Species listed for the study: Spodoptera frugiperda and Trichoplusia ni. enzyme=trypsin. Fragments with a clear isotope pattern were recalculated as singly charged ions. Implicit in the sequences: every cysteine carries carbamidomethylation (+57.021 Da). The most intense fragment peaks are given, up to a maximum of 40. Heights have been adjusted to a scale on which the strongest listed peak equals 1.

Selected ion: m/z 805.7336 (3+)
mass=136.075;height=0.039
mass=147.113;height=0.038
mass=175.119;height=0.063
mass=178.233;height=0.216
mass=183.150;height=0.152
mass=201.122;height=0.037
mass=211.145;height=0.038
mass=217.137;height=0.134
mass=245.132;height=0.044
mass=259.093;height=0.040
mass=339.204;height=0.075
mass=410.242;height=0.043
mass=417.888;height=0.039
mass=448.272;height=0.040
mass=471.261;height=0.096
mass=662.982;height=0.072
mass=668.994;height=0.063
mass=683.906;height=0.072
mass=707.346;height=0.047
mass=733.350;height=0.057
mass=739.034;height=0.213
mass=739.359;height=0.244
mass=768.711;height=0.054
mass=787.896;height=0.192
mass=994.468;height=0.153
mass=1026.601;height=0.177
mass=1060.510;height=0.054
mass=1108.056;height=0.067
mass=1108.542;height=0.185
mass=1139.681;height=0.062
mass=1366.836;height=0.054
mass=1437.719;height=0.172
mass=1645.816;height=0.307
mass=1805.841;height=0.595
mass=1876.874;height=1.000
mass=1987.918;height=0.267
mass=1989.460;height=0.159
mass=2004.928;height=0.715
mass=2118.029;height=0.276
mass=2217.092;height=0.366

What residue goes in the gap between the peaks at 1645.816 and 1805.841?
The spacing of 160.025 matches cysteine (C) with carbamidomethylation, whose residue mass is 160.031.

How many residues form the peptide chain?
Residue count: 21.

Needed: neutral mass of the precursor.
Neutral mass = 3 × (m/z − 1.00728) = 2414.179 Da.

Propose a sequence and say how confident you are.
LSPLQACAHSFFDELREPAAR, probability 99%

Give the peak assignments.
1876.874 y16
2004.928 y17
1805.841 y15
1645.816 y14
2118.029 y18
1987.918 y17-NH3
739.034 y19 3+
787.896 y13 2+
1437.719 y12
994.468 y17-NH3 2+
183.150 internal PL-CO
471.261 y8 2+
339.204 internal PLQ
1108.056 y19 2+
175.119 y1
410.242 internal PLQA
211.145 internal PL
201.122 b2